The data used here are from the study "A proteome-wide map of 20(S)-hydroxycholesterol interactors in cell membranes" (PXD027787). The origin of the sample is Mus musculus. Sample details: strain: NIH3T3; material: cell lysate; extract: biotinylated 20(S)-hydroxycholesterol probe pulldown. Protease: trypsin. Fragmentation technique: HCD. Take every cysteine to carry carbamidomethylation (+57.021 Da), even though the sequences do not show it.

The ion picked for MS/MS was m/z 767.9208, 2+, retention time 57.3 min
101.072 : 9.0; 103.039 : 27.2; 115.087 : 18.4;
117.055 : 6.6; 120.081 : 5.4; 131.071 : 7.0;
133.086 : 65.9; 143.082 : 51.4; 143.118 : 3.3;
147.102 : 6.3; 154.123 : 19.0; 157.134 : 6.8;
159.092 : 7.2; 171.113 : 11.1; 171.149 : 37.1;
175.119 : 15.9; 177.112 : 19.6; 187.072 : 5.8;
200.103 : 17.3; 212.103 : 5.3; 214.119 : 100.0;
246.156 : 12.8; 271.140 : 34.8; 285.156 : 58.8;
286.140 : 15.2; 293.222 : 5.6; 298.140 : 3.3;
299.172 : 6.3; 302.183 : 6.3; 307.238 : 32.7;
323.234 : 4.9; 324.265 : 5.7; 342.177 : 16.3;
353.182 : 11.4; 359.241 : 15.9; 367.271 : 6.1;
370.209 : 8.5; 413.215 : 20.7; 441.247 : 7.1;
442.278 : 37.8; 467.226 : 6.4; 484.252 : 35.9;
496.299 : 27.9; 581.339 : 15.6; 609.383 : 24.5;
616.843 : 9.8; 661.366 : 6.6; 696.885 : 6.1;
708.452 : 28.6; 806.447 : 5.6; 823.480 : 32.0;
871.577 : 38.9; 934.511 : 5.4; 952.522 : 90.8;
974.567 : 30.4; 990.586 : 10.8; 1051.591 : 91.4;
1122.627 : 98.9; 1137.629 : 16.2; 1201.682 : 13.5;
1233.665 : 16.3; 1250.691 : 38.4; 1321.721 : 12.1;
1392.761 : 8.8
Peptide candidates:
  (+43.01)-VAAQAVEDVLHIAR | 0.90
Precursor mass error: +0.5 ppm | Share of listed intensity explained: 66% | Cleavages seen: 13 of 13 | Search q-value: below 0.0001 | Observed mass: 1533.827 Da
Matched peaks: 101.072: Q immonium, 115.087: a(1)+, 143.082: b(1)+, 143.118: internal AV-CO, 171.113: internal AV, 175.119: y(1)+, 200.103: internal AQ, 214.119: b(2)+, 246.156: y(2)+, 271.140: internal AAQ, 285.156: b(3)+, 299.172: internal QAV, 342.177: internal AAQA, 359.241: y(3)+, 370.209: internal AQAV, 413.215: b(4)+, 467.226: b(5)-NH3+, 484.252: b(5)+, 496.299: y(4)+, 609.383: y(5)+, 616.843: y(11)-H2O++, 661.366: y(12)++, 696.885: y(13)++, 708.452: y(6)+, 806.447: y(7)-NH3+, 823.480: y(7)+, 934.511: y(8)-H2O+, 952.522: y(8)+, 1051.591: y(9)+, 1122.627: y(10)+, 1233.665: y(11)-NH3+, 1250.691: y(11)+, 1321.721: y(12)+, 1392.761: y(13)+